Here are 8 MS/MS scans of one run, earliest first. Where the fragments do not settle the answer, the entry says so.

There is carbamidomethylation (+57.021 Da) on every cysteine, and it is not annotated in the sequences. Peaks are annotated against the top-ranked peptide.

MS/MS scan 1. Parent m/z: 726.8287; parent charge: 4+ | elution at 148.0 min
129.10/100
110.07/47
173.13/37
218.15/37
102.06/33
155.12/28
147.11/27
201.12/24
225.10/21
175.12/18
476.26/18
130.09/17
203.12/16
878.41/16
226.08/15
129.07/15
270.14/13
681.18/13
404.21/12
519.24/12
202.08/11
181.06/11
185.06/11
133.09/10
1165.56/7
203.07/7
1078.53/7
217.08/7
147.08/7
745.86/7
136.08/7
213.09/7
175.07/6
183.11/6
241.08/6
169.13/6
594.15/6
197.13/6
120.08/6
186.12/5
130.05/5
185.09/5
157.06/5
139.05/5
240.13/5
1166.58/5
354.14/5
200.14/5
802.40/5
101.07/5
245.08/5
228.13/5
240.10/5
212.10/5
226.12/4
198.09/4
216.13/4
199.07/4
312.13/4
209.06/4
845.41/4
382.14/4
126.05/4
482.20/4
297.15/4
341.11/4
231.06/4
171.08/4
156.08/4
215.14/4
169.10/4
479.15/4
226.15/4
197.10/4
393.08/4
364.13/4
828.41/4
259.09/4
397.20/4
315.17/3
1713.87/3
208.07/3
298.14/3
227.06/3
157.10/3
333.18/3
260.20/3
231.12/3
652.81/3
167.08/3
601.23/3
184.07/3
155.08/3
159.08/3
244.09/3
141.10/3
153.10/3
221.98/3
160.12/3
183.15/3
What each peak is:
y1: 147.11
y2: 218.15
y3: 333.18
y4: 404.21
y5: 519.24
y9: 878.41
y11: 1078.53
y12: 1165.56
y15++: 745.86
y16++: 802.40
y1-H2O: 129.10
y1-NH3: 130.09
y2-H2O: 200.14
y2-NH3: 201.12
y3-H2O: 315.17
b2-H2O: 225.10
b2-NH3: 226.08
b3-H3PO4: 312.13
b3-NH3: 393.08
b5-H2O: 594.15
b6-H3PO4: 601.23
b6-H2O: 681.18
a1: 101.07
H immonium: 110.07
Candidate sequences:
- QNS[Phospho]SDSISSLNSITSHSSIGSSKDADAK picked at isotope +1	moderate, 70%
- QNSS[Phospho]DSISSLNSITSHSSIGSSKDADAK picked at isotope +1	very low, 15%
- anything else	very low, 15%
Localization is not certain.

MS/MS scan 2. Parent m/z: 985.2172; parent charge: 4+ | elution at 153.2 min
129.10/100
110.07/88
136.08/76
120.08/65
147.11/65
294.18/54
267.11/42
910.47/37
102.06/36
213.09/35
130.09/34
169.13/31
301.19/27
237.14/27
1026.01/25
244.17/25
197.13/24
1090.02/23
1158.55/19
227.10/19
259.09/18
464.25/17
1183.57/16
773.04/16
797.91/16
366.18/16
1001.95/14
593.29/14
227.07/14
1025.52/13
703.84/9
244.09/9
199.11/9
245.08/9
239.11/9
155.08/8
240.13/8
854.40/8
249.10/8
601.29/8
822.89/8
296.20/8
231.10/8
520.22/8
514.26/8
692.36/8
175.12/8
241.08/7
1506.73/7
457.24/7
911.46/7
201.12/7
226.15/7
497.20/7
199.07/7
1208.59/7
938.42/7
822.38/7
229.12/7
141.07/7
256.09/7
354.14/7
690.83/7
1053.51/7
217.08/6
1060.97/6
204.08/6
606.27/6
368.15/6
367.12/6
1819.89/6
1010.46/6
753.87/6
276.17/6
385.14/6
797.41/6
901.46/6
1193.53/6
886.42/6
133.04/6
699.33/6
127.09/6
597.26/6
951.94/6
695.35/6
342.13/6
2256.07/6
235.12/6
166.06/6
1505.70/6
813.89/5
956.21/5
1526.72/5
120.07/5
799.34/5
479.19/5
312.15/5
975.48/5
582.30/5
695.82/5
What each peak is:
y1: 147.11
y2: 294.18
y3: 457.24
y4: 514.26
y5: 601.29
y15++: 797.41
y17++: 910.47
y19++: 1025.52
y20++: 1090.02
y21++: 1158.55
b2: 244.09
y1-H2O: 129.10
y1-NH3: 130.09
y2-H2O: 276.17
y17-H2O++: 901.46
b2-NH3: 227.07
b7-H3PO4: 799.34
b18-H3PO4++: 1010.46
internal PVV: 296.20
internal VHE: 366.18
internal HET: 368.15
internal HETE: 497.20
E immonium: 102.06
H immonium: 110.07
F immonium: 120.08
Y immonium: 136.08
y15++ isotope: 797.91
Candidate sequences:
- QDS[Phospho]NRSEKEATPVVHETEPESGSQPRPAVLSGYFK picked at isotope +1	very low, 35%
- QDSNRSEKEAT[Phospho]PVVHETEPESGSQPRPAVLSGYFK picked at isotope +1	very low, 30%
- QDSNRS[Phospho]EKEATPVVHETEPESGSQPRPAVLSGYFK picked at isotope +1	very low, 25%
Localization is not certain.

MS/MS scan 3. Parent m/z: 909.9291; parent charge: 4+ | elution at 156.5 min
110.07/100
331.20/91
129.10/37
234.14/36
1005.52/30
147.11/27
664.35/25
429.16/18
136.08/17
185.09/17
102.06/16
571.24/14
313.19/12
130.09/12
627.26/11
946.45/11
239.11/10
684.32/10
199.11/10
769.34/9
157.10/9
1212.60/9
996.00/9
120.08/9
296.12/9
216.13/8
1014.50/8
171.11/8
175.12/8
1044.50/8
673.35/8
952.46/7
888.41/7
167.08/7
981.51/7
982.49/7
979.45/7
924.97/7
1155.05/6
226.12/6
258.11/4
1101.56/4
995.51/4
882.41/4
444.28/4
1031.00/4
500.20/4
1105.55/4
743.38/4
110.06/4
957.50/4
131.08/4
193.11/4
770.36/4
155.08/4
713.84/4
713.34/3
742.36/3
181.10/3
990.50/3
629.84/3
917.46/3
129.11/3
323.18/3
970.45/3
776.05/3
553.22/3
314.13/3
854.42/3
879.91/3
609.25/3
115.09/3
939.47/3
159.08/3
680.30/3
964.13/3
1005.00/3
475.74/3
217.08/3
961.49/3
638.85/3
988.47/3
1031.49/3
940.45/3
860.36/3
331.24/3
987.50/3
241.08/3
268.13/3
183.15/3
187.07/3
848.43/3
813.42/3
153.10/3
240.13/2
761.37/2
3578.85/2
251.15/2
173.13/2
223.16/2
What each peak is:
y1: 147.11
y2: 234.14
y3: 331.20
y4: 444.28
y9: 917.46
y12: 1212.60
y1-H2O: 129.10
y1-NH3: 130.09
y2-H2O: 216.13
y3-H2O: 313.19
y3-H2O++: 157.10
b10-H3PO4: 1005.52
b12-H3PO4++: 629.84
b13-H3PO4++: 713.34
b19-H3PO4++: 1044.50
a1: 129.11
internal TG-CO: 131.08
internal TG: 159.08
internal PS-H2O: 167.08
internal GL: 171.11
internal TP-H2O: 181.10
internal PS: 185.09
internal DA: 187.07
internal TP: 199.11
internal SE: 217.08
internal LH-CO: 223.16
internal HT: 239.11
internal LH: 251.15
internal DAA: 258.11
internal PSE-H2O: 296.12
internal PSE: 314.13
internal PSED: 429.16
internal PSEDA: 500.20
internal PSEDAA: 571.24
internal PTPSED: 627.26
E immonium: 102.06
H immonium: 110.07
Y immonium: 136.08
b13-H3PO4++ isotope: 713.84
Candidate sequences:
- RGLLSNHTGS[Phospho]PRS[Phospho]PSTTYLHTPTPSEDAAIPSK picked at isotope +1	very low, 25%
- RGLLS[Phospho]NHTGSPRS[Phospho]PSTTYLHTPTPSEDAAIPSK picked at isotope +1	very low, 10%
- RGLLSNHTGS[Phospho]PRSPS[Phospho]TTYLHTPTPSEDAAIPSK picked at isotope +1	very low, 5%
- anything else	low, 60%
Localization is not certain.

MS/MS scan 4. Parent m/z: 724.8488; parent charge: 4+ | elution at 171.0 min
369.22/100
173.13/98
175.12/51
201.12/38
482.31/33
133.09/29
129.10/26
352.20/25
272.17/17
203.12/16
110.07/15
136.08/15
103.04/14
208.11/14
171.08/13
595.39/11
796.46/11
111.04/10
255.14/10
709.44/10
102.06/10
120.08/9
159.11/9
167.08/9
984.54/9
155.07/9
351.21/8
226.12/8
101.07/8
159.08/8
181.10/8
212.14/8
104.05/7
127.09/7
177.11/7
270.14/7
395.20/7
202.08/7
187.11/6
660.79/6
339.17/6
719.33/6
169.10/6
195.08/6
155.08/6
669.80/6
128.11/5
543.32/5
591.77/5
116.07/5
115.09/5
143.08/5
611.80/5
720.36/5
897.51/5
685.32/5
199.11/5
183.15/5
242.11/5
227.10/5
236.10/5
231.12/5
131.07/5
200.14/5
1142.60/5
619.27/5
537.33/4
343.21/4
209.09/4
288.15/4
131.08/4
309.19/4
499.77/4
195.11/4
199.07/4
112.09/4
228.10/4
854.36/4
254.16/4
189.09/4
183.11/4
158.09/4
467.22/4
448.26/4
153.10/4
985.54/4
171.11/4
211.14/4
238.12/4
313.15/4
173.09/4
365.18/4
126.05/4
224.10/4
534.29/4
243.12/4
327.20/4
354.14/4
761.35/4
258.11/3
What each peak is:
y1: 175.12
y2: 272.17
y3: 369.22
y4: 482.31
y5: 595.39
y6: 709.44
y7: 796.46
y8: 897.51
y9: 984.54
y11: 1142.60
b2: 201.12
b3: 288.15
y1-NH3: 158.09
y2-H2O: 254.16
y2-NH3: 255.14
y3-H2O: 351.21
y3-NH3: 352.20
b2-H2O: 183.11
b3-H2O: 270.14
a2: 173.13
internal AA-CO: 115.09
internal PG-CO: 127.09
internal SA-CO: 131.08
internal AA: 143.08
internal PG: 155.08
internal SA: 159.08
internal VS-CO: 159.11
internal VS-H2O: 169.10
internal ST-H2O: 171.08
internal PT-CO: 171.11
internal AT: 173.09
internal PT-H2O: 181.10
internal IP-CO: 183.15
internal VS: 187.11
internal ST: 189.09
internal PP: 195.11
internal PT: 199.11
internal SN: 202.08
internal IP: 211.14
internal PGS-H2O: 224.10
internal PGS: 242.11
internal PGSA: 313.15
R-NH3 immonium: 112.09
Candidate sequences:
- TVSS[Phospho]PPTS[Phospho]PRPGSAATVSASTSNIIPPR picked at isotope +1	very low, 35%
- TVSS[Phospho]PPTSPRPGS[Phospho]AATVSASTSNIIPPR picked at isotope +1	very low, 15%
- TVSSPPTS[Phospho]PRPGS[Phospho]AATVSASTSNIIPPR picked at isotope +1	very low, 10%
- TVSS[Phospho]PPTSPRPGSAAT[Phospho]VSASTSNIIPPR picked at isotope +1	very low, 5%
- anything else	very low, 35%
Localization is not certain.

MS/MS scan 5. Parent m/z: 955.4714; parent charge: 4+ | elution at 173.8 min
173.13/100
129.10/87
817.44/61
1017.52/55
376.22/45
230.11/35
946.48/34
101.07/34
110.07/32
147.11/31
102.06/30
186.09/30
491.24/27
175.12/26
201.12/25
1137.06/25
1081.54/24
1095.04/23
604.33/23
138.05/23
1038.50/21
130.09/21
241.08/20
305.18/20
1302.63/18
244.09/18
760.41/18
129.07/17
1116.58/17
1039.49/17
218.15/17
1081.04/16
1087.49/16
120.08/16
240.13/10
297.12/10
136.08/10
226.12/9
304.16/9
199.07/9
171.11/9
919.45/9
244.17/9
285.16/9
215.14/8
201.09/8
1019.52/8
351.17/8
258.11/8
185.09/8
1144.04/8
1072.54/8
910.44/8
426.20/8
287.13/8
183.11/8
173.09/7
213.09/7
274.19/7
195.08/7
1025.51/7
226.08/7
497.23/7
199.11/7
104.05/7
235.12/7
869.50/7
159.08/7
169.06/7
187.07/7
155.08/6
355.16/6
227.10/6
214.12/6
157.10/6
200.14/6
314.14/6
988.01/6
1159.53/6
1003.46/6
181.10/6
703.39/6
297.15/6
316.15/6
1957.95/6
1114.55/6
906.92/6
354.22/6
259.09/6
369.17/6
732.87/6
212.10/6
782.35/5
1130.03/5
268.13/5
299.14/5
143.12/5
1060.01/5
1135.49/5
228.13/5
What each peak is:
y1: 147.11
y2: 218.15
y3: 305.18
y4: 376.22
y5: 491.24
y6: 604.33
y7: 703.39
y8: 760.41
y9: 817.44
y10: 946.48
y11: 1017.52
y12: 1116.58
b2: 201.12
b3: 316.15
b20++: 1003.46
b22++: 1087.49
b23++: 1144.04
y1-H2O: 129.10
y1-NH3: 130.09
y2-H2O: 200.14
b2-H2O: 183.11
b4-H2O: 355.16
b5-H2O: 426.20
b6-H2O: 497.23
b22-H3PO4++: 1038.50
b23-H3PO4++: 1095.04
a2: 173.13
internal GA: 129.07
internal AV-CO: 143.12
internal GV: 157.10
internal SA: 159.08
internal AV: 171.11
internal AE-CO: 173.09
internal PT-H2O: 181.10
internal QG: 186.09
internal AD: 187.07
internal PT: 199.11
internal AE: 201.09
internal TQ-H2O: 212.10
internal AAA: 214.12
internal IT: 215.14
internal QV: 228.13
internal TQ: 230.11
internal APA: 240.13
internal DGA: 244.09
internal AEG: 258.11
internal GQV: 285.16
internal TQG: 287.13
internal QGQ: 314.14
Q immonium: 101.07
E immonium: 102.06
Candidate sequences:
- SLDGAAAVDSADRS[Phospho]PRPTSAPAITQGQVAEGGVLDASAK picked at isotope +2	low, 45%
- SLDGAAAVDS[Phospho]ADRSPRPTSAPAITQGQVAEGGVLDASAK picked at isotope +2	very low, 15%
- SLDGAAAVDSADRSPRPTS[Phospho]APAITQGQVAEGGVLDASAK picked at isotope +2	very low, 15%
- SLDGAAAVDSADRSPRPT[Phospho]SAPAITQGQVAEGGVLDASAK picked at isotope +2	very low, 5%
- anything else	very low, 20%
Localization is not certain.

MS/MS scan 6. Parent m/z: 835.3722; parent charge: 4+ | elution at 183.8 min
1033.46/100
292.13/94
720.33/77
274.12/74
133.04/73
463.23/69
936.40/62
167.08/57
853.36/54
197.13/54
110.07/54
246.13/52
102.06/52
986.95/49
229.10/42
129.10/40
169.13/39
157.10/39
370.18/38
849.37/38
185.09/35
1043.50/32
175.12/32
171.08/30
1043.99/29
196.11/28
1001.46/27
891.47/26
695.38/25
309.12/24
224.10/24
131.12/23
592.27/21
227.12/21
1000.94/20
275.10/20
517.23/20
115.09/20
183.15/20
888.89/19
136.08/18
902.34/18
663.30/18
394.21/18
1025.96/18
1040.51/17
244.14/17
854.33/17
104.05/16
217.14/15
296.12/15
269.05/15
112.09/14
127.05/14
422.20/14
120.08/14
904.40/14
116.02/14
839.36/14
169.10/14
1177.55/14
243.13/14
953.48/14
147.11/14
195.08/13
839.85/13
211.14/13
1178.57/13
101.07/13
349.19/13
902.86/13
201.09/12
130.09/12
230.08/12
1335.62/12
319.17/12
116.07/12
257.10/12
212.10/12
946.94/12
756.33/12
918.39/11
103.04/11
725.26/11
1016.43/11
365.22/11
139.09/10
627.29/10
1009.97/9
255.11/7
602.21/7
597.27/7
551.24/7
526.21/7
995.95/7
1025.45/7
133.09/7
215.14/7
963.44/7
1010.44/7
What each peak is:
y1: 175.12
y3: 319.17
y5: 463.23
y6: 592.27
y7: 663.30
y8: 720.33
y9: 849.37
y10: 936.40
y11: 1033.46
y11++: 517.23
b2: 269.05
b16+++: 597.27
y2-H2O: 244.14
y10-H2O: 918.39
y11-NH3: 1016.43
b2-H3PO4: 171.08
E immonium: 102.06
M immonium: 104.05
H immonium: 110.07
R-NH3 immonium: 112.09
C(cam) immonium: 133.04
Candidate sequences:
- TS[Phospho]PCSMISAHSPRPLSCLELPSEGAEGSGSR picked at isotope +1	moderate, 65%
- T[Phospho]SPCSMISAHSPRPLSCLELPSEGAEGSGSR picked at isotope +1	very low, 15%
- anything else	very low, 20%
Localization is not certain.

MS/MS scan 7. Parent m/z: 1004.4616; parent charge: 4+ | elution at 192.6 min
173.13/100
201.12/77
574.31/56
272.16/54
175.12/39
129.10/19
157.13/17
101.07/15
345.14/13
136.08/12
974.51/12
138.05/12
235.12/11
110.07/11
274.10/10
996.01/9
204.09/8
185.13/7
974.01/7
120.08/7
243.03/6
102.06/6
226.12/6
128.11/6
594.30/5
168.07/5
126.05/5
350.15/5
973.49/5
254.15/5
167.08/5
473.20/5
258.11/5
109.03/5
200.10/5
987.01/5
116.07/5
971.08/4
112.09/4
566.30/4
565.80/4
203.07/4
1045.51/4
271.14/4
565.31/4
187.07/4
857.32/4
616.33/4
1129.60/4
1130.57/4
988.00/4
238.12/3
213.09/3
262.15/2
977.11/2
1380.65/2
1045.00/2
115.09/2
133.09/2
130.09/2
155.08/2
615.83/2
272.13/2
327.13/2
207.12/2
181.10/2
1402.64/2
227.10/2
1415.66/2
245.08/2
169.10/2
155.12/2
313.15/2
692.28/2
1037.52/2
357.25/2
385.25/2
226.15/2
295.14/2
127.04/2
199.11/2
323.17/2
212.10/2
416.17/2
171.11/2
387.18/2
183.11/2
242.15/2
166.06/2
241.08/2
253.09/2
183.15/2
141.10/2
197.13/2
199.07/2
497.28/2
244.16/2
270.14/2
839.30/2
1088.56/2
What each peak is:
y1: 175.12
y4: 566.30
y8++: 497.28
y10++: 574.31
b2: 201.12
b3: 272.16
b4: 385.25
y2-H2O: 272.13
y10-H2O++: 565.31
y10-NH3++: 565.80
y11-H3PO4++: 615.83
y19-H3PO4++: 996.01
b2-H2O: 183.11
b3-H2O: 254.15
a2: 173.13
a3: 244.16
a4: 357.25
internal PG: 155.08
internal AI-CO: 157.13
internal VA: 171.11
internal TP-H2O: 181.10
internal AI: 185.13
internal DA: 187.07
internal TP: 199.11
internal AQ: 200.10
internal PH-CO: 207.12
internal PGG: 212.10
internal PH: 235.12
internal QL: 242.15
internal HD: 253.09
internal DAA: 258.11
internal AAQ: 271.14
internal TPGG: 313.15
internal PHD: 350.15
Q immonium: 101.07
H immonium: 110.07
R-NH3 immonium: 112.09
F immonium: 120.08
Y immonium: 136.08
y11-H3PO4++ isotope: 616.33
Candidate sequences:
- TVAIS[Phospho]DAAQLPHDYCTTPGGTLFSTT[Phospho]PGGTRIIYDR picked at isotope +2	low, 45%
- TVAISDAAQLPHDYCTT[Phospho]PGGTLFSTT[Phospho]PGGTRIIYDR picked at isotope +2	very low, 20%
- TVAISDAAQLPHDYCT[Phospho]TPGGTLFSTT[Phospho]PGGTRIIYDR picked at isotope +2	very low, 5%
- anything else	very low, 30%
Localization is not certain.

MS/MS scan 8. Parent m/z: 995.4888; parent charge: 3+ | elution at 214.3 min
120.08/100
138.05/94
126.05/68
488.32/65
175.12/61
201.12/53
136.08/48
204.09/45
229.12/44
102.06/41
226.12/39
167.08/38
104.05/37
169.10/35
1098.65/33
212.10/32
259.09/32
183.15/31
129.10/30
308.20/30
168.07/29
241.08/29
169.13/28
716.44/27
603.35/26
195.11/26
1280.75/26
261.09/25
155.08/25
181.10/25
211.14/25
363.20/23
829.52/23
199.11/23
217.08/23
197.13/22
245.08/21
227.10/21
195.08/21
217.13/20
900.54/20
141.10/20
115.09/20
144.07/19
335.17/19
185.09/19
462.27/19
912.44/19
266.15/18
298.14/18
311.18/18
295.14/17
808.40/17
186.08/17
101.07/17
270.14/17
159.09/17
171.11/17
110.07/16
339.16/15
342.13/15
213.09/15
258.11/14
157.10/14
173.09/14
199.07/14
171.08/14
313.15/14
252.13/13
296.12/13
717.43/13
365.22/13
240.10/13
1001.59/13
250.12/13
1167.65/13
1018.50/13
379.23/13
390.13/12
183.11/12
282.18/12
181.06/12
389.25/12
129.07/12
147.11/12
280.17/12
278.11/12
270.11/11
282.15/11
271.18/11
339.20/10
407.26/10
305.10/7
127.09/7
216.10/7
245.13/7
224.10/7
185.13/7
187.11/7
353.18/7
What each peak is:
y1: 175.12
y4: 488.32
y5: 603.35
y6: 716.44
y7: 829.52
y8: 900.54
y9: 1001.59
y10: 1098.65
b2: 229.12
y2-NH3: 271.18
y12-H3PO4: 1280.75
b8-H3PO4: 808.40
a2: 201.12
E immonium: 102.06
Candidate sequences:
- VEEAS[Phospho]PGRPSSVDTLLS[Phospho]PTALIDSILR picked at isotope +1	moderate, 80%
- anything else	very low, 20%

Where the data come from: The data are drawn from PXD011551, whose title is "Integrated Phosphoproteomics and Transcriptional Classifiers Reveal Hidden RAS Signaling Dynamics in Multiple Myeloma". Taxonomy: Homo sapiens. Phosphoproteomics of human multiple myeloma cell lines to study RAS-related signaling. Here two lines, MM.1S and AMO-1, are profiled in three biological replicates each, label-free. Conditions of this sample: health: multiple myeloma; strain: MM.1S; extract: phosphopeptide enrichment (Fe3+-IMAC). The protease used was trypsin. Which instrument and fragmentation? Q Exactive Plus and HCD.